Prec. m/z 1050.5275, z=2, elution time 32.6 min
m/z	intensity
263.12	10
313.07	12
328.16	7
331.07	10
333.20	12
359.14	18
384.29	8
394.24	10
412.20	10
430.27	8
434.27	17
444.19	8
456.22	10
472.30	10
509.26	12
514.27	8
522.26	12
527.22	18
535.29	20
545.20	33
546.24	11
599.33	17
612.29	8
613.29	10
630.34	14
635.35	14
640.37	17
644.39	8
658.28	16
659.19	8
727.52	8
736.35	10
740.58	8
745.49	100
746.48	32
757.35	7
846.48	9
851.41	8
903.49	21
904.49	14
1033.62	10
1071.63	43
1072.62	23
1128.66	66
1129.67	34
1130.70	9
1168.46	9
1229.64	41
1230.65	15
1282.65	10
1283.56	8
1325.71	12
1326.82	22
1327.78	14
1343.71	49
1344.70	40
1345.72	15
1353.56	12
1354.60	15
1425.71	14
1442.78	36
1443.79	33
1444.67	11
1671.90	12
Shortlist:
#1 ADGSVDIVNTGPAGTPLTTADK	0.99
Formula: C88H146N24O35; Calculated mass: 2099.0382 Da; Precursor mass error: +1.0 ppm; Cleavages seen: 14 of 21; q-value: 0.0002; Precursor neutral mass: 2099.040 Da
Labelled peaks: [(313.07, "b4-H2O"), (331.07, "b4"), (333.20, "y3"), (412.20, "b5-H2O"), (430.27, "b5"), (434.27, "y4"), (527.22, "b6-H2O"), (535.29, "y5"), (545.20, "b6"), (546.24, "b6 13C"), (630.34, "a7 or y6-H2O"), (640.37, "b7-H2O"), (658.28, "b7"), (659.19, "b7 13C"), (727.52, "y7-H2O"), (745.49, "y7"), (746.48, "y7 13C"), (757.35, "b8"), (846.48, "y8"), (903.49, "y9"), (904.49, "y9 13C"), (1071.63, "y11"), (1072.62, "y11 13C"), (1128.66, "y12"), (1129.67, "y12 13C"), (1229.64, "y13"), (1230.65, "y13 13C"), (1325.71, "y14-H2O"), (1343.71, "y14"), (1344.70, "y14 13C"), (1425.71, "y15-NH3"), (1442.78, "y15"), (1443.79, "y15 13C")]

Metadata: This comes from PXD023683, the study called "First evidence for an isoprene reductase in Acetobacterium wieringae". Sample details: organism: enrichment culture (Acetobacterium wieringae and Comamonas sp.); material: cells; medium: H2/bicarbonate minimal medium; treatment: no isoprene; time: 10 days. Digestion was done with trypsin. Recorded with HCD fragmentation (instrument: Orbitrap Fusion Lumos). The fragment scans are low resolution (about ±0.5 m/z).